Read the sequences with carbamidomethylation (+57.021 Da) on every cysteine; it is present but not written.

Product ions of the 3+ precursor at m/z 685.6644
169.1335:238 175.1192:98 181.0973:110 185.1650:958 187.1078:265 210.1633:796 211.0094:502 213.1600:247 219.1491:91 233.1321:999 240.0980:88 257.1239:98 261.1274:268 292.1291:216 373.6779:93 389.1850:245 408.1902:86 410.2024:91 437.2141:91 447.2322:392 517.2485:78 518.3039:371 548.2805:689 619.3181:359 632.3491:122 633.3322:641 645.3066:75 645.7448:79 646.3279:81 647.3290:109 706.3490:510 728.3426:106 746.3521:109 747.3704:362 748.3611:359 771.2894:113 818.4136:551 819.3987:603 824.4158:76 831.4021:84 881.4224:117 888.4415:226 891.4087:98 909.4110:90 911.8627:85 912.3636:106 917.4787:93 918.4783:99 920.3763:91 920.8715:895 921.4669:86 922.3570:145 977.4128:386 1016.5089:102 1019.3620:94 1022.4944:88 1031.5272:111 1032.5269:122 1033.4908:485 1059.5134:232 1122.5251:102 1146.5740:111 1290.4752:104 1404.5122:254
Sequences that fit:
1. M[Oxidation]IQQQTYLN[Deamidated]VADN[Deamidated]SGARK	probable, 95%
PTMs: oxidation on M1, deamidation on N9 and deamidation on N13
Chemical formula: C85H139N25O32S
Monoisotopic mass: 2053.9739 Da
Bonds covered: 12 of 17
Source protein: Large ribosomal subunit protein uL14 (rplN, P73310)
Residues: 1-18
Taxon: Synechocystis sp.
Neutral mass: 2053.971 Da
Identified fragments: a2 = 233.13, b2 = 261.13, b3 = 389.19, y8²⁺ = 410.20, b4 = 517.25, y5 = 518.30, y6 = 633.33, b5 = 645.31, y12-H2O²⁺ = 646.33, b6-H2O = 728.34, b6 = 746.35, y7 = 748.36, y8 = 819.40, a7 = 881.42, b7-H2O = 891.41, b7 = 909.41, y9 = 918.48, b8 = 1022.49, y10 = 1033.49, y11 = 1146.57

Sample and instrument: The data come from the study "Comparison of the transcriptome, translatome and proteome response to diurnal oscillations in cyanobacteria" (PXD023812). Species: Synechocystis sp. PCC 6803 substr. GT-I. Proteins were proteolysed with trypsin. Acquired on Q Exactive HF with HCD.